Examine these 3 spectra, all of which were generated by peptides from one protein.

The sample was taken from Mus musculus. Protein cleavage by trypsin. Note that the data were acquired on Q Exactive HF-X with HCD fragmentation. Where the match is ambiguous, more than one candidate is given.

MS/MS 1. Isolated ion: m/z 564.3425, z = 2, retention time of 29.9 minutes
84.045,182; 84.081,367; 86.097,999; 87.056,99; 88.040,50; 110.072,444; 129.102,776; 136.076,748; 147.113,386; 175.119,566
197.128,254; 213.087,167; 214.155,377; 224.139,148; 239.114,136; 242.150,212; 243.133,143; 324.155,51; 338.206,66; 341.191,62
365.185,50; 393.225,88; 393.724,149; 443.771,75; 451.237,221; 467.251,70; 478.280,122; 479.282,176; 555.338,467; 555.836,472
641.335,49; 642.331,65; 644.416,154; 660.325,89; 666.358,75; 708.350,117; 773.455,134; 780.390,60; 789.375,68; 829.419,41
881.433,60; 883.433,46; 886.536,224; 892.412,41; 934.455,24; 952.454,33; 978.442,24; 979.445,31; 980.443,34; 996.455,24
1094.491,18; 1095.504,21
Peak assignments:
y1 147.11
y5 644.42
y6 773.46
y7 886.54
y7²⁺ 443.77
b2 242.15
y1-H2O 129.10
b2-H2O 224.14
b3-NH3 338.21
b4-NH3 467.25
a2 214.16
p-H2O²⁺ 555.34
immonium E-H2O 84.05
immonium K-NH3 84.08
immonium L/I 86.10
p-H2O²⁺ iso1 555.84
Hits:
#1 QLLELQQKK (95%)

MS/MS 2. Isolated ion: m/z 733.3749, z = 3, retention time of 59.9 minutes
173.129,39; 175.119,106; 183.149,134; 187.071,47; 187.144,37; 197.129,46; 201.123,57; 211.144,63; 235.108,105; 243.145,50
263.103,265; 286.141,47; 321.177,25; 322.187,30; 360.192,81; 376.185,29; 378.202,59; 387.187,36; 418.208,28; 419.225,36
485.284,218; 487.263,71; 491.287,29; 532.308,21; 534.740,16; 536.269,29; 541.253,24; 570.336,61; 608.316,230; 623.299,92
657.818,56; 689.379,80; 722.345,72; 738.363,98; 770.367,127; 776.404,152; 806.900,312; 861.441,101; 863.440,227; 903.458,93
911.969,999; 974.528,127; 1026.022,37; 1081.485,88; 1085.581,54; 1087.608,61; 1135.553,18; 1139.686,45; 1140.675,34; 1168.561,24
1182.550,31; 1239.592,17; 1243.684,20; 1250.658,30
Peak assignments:
y1 175.12
y4 487.26
y6 738.36
y11²⁺ 657.82
y14²⁺ 806.90
y15²⁺ 863.44
y16²⁺ 911.97
y16³⁺ 608.32
y18²⁺ 1026.02
b2 263.10
b3 376.19
y10-H2O 1239.59
y16-NH3²⁺ 903.46
a2 235.11
int(IP-CO) 183.15
int(IP) 211.14
Hits:
#1 FDIPLGLQGTRFDNHPSQR (99%)

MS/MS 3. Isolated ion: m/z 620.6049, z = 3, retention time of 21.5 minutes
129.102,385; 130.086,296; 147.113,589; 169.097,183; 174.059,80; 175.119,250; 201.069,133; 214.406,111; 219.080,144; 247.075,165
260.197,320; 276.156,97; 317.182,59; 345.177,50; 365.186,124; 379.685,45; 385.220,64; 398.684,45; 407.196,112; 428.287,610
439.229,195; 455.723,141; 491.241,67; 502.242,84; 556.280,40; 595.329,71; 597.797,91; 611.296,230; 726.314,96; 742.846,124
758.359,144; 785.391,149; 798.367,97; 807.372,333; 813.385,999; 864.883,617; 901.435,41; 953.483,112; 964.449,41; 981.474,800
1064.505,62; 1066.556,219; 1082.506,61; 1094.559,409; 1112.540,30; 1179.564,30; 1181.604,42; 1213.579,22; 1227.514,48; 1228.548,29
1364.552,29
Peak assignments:
y1 147.11
y3 365.19
y4 502.24
y7 758.36
y7²⁺ 379.69
y13²⁺ 742.85
y14²⁺ 807.37
y15²⁺ 864.88
b2 247.08
y1-H2O 129.10
y1-NH3 130.09
y14-H2O²⁺ 798.37
a2 219.08
Hits:
#1 MDEDRPQETAGQHSMK (99%)
Probably co-isolated: RVENGQEPAIK [z=2] - y2 260.20, b3 385.22, y4 428.29, b5 556.28, b7 813.39, b9 981.47, b10 1094.56

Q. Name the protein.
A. Pre-mRNA cleavage complex 2 protein Pcf11 (Pcf11, G3X9Z4).